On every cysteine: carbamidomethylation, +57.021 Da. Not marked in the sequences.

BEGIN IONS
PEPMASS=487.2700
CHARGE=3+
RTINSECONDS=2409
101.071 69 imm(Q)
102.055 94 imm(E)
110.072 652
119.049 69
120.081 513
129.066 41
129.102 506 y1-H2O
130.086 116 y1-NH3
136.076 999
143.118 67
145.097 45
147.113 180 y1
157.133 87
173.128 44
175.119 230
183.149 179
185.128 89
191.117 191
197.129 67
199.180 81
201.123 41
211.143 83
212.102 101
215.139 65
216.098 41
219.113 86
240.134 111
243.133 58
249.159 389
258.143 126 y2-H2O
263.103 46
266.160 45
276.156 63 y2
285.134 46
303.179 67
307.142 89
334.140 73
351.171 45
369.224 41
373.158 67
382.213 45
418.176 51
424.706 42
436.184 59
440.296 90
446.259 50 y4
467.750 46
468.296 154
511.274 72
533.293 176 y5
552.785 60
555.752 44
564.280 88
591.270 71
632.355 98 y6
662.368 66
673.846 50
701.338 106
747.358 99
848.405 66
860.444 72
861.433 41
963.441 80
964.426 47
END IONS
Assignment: LKELESQVSGLEK (85%)
Error: -3.3 ppm | Bond coverage: 5 of 12 | Residues the ladder does not order: L1-Q7, G10-L11

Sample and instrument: This one is from Homo sapiens. The sample: material: peripheral blood mononuclear cells; treatment: untreated control; extract: cytoplasmic proteins; method: LC-MS/MS, Q Exactive. Enzymatic digestion was performed using trypsin. Fragmentation method: HCD.